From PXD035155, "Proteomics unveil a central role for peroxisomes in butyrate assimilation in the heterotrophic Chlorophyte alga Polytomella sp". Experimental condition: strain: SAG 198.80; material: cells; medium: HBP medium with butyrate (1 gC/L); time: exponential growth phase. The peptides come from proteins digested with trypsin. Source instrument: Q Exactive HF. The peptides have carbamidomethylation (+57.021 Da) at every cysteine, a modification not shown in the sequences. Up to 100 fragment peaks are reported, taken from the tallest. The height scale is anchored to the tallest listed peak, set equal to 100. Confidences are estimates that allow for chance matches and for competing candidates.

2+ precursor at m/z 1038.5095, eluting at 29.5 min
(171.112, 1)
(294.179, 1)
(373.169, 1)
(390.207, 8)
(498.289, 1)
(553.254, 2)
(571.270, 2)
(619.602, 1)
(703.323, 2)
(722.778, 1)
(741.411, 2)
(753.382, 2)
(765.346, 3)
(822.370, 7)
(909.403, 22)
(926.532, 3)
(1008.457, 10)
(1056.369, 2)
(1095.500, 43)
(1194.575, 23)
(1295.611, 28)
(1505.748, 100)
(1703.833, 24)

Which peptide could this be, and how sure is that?
VASDPTPLTVSVSGPYDGSAR 99%

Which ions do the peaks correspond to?
390.207 [y4] | 765.346 [y7] | 822.370 [y8] | 909.403 [y9] | 1008.457 [y10] | 1095.500 [y11] | 1194.575 [y12] | 1295.611 [y13] | 1505.748 [y15] | 753.382 [y15 2+] | 1703.833 [y17] | 171.112 [b2] | 373.169 [b4] | 571.270 [b6] | 553.254 [b6-H2O] | 498.289 [internal PLTVS]